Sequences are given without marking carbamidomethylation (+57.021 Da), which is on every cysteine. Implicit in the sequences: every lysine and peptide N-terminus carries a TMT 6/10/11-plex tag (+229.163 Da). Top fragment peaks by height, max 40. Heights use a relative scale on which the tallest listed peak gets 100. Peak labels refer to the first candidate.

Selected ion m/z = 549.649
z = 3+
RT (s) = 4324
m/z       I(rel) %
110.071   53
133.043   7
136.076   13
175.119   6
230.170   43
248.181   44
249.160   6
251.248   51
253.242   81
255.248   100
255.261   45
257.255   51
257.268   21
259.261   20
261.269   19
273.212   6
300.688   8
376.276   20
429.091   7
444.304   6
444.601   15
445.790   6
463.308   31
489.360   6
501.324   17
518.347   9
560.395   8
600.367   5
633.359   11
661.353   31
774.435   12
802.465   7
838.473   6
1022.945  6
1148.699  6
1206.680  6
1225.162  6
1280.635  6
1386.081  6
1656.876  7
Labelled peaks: {"110.071": "Imm-H", "230.170": "tag ion", "661.353": "b4", "463.308": "y2", "376.276": "y1", "501.324": "b3", "774.435": "b5", "633.359": "a4", "300.688": "y3²⁺", "802.465": "y5", "133.043": "Imm-C(cam)", "444.304": "b2", "600.367": "y3"}
Top candidate: TLGCLATTHSK
Confidence: 99%
Lower-ranked matches: n/a
Molecular formula: C65[13C]8H125N17[15N]2O21S
Calculated monoisotopic mass: 1645.9227 Da
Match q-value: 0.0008
Precursor neutral mass: 1645.925 Da

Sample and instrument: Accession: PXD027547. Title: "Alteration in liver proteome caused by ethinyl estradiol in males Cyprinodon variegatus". Sample species: Cyprinodon variegatus. Conditions of this sample: run type: fraction series; material: liver; sex: male; TMT mix: 5 ethinyl estradiol 100 ng/L pools and 5 solvent control (DMSO) pools; time: 7 days exposure. The digest was prepared with trypsin. Recorded on LTQ Orbitrap Elite.